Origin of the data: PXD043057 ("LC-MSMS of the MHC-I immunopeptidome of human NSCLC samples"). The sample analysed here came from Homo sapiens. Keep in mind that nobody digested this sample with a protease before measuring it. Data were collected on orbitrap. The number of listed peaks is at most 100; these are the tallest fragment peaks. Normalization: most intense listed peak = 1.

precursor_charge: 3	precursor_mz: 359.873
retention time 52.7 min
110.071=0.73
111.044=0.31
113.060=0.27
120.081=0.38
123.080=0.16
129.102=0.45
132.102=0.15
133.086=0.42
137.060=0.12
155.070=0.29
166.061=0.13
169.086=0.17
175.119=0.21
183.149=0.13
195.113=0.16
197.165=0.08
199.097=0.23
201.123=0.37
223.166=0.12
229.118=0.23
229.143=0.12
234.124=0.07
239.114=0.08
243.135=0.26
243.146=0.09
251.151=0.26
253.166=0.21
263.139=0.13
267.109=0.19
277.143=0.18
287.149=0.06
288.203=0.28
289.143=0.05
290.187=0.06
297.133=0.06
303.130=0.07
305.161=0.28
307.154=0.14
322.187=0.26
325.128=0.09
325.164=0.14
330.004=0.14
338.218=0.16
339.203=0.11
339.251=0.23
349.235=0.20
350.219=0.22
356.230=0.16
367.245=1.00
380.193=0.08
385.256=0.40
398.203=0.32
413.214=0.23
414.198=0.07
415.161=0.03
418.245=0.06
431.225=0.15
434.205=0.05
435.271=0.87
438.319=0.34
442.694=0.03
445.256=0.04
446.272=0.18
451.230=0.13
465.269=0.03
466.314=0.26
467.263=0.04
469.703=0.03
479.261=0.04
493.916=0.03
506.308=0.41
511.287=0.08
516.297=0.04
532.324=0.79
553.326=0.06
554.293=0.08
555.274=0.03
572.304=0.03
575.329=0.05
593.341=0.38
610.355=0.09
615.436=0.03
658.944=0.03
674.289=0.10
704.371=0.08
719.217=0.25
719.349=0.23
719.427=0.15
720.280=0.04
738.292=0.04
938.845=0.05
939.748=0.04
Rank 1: KNLESALRF (99%)
Matched intensity: 20%
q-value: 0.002
Source protein: Cytoplasmic dynein 1 heavy chain 1 (DYNC1H1, Q14204)
Residues: 3621-3629
Taxon: Homo sapiens
Neutral mass: 1076.597 Da
Stretches of unproven order: K1-N2, R8-F9
Fragment ions:
- F immonium, 120.081
- b2, 243.146
- y2-NH3, 305.161
- y2, 322.187
- b3-H2O, 338.218
- b3-NH3, 339.203
- b3, 356.230
- y3, 435.271
- b4-H2O, 467.263
- y4, 506.308
- b5-H2O, 554.293
- b5-NH3, 555.274
- b5, 572.304
- y5-H2O, 575.329
- y5, 593.341
- y6-H2O, 704.371